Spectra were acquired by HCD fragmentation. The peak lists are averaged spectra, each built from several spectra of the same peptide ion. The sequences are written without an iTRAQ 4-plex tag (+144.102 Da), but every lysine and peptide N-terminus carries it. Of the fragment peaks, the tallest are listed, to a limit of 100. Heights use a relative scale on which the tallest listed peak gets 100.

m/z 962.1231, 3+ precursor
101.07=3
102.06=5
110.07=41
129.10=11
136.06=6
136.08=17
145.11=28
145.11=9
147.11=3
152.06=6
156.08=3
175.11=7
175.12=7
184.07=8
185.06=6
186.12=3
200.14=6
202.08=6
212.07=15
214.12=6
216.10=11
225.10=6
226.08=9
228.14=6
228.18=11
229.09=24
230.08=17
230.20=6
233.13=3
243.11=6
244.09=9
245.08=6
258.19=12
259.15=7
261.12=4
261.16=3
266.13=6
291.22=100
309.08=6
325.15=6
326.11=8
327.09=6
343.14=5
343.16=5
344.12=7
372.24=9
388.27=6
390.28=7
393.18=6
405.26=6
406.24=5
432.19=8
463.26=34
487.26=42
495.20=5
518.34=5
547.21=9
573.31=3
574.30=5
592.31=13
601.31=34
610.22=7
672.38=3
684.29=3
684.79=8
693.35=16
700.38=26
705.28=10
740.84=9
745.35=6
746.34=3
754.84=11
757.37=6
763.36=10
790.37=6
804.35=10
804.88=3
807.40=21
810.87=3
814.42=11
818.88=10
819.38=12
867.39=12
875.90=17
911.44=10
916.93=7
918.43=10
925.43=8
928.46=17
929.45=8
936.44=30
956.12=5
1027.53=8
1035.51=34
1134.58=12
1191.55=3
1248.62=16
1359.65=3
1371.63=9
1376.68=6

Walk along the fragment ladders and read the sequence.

The uncharged mass of the precursor at m/z 962.1231 (3+) is 2883.347 Da.

y series, C-terminal residue first, counted from water plus a proton (19.018):
y1 291.22: +272.20 = K(+144.10)
y2 406.24: +115.02 = D
y3 463.26: +57.02 = G
y4 592.31: +129.05 = E
y5 693.35: +101.04 = T
y6 807.40: +114.05 = N
y7 936.44: +129.04 = E
y8 1035.51: +99.07 = V
y9 1134.58: +99.07 = V
y10 1248.62: +114.04 = N
y11 1376.68: +128.06 = Q
What is left from the last y ion to MH+: 1507.67 = a gap (residues unknown)

b ions in order from the N-terminus, measured from a proton (1.007):
b1 258.19: +257.18 = L/I with the terminal +144.10
b2 372.24: +114.05 = N
b3 487.26: +115.02 = D
b4 601.31: +114.05 = N
b5 700.38: +99.07 = V
b6 814.42: +114.04 = N
b7 928.46: +114.04 = N
b8 1027.53: +99.07 = V
b 1371.63: +344.10 = a gap (residues unknown)

Between the cleavages of b 1371.63 and y 1376.68, by the precursor mass: 137.05 = H

What the steps support is LNDNVNNV[gap 344.10]HQNVVENTEGDK; they leave the rest open. L = Leu or Ile.

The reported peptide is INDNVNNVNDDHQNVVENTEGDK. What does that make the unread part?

344.10 = NDD (calculated 344.097)
Total: 2883.347 Da calculated, 2883.347 Da from the precursor.

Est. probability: 99%
Explained peaks: 101.07 Imm-Q, 102.06 Imm-E, 110.07 Imm-H, 145.11 cleaved tag, 186.12 int. NV-CO, 202.08 int. ND-CO, 214.12 int. NV, 216.10 int. NT, 226.08 int. EN-H2O, 229.09 int. NN, 230.08 int. ND, 230.20 a1, 243.11 int. QN, 244.09 int. EN, 258.19 b1, 266.13 int. HQ, 291.22 y1, 325.15 int. VEN-H2O, 343.16 int. VEN, 344.12 int. NDN, 372.24 b2, 406.24 y2, 463.26 y3, 487.26 b3, 495.20 int. DHQN, 573.31 a4, 574.30 y4-H2O, 592.31 y4, 601.31 b4, 672.38 a5, 693.35 y5, 700.38 b5, 746.34 b12-NH3++, 754.84 b12++, 757.37 y12++, 790.37 y6-NH3, 807.40 y6, 814.42 b6, 818.88 b13++, 819.38 b13++ isotope, 867.39 b14-NH3++, 875.90 b14++, 911.44 b7-NH3, 916.93 b15-NH3++, 918.43 y7-H2O, 925.43 b15++, 928.46 b7, 936.44 y7, 956.12 p-H2O+++, 1027.53 b8, 1035.51 y8, 1134.58 y9, 1248.62 y10, 1359.65 y11-NH3, 1371.63 b11, 1376.68 y11